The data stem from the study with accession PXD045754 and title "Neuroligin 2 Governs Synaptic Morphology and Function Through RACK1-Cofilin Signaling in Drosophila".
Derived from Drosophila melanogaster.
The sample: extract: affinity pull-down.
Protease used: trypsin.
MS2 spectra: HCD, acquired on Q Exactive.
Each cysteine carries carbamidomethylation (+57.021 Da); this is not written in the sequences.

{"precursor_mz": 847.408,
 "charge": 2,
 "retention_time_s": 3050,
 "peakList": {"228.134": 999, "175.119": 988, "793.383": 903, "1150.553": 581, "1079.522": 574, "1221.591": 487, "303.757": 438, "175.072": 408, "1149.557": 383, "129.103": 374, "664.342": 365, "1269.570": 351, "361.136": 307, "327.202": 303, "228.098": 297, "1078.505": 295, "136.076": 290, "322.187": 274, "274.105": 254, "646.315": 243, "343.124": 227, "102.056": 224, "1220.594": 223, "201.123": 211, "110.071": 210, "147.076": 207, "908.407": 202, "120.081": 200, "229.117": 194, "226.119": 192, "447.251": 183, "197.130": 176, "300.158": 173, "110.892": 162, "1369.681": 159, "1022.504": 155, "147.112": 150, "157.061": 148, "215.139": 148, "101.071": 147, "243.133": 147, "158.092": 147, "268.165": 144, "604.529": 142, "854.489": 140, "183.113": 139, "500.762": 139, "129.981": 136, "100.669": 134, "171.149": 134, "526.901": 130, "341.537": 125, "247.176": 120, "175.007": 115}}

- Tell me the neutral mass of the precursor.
  1692.801 Da, found by subtracting 1.00728 from the m/z and multiplying the difference by 2.

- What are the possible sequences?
  SSADLAAGLDFGPTTDR - 99%

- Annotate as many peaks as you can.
  175.119 (y1); 646.315 (y6); 793.383 (y7); 908.407 (y8); 1149.557 (y11); 1220.594 (y12); 175.072 (b2); 361.136 (b4); 158.092 (y1-NH3); 157.061 (b2-H2O); 228.098 (b3-H2O); 343.124 (b4-H2O); 147.076 (a2); 274.105 (int(SAD)); 300.158 (int(ADL)); 120.081 (Imm-F)

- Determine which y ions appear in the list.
  y1, y6, y7, y8, y11 and y12.

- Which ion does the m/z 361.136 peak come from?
  That's b4 at m/z 361.136, in other words the first 4 residues (SSAD), charge 1+.

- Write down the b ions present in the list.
  b2 and b4.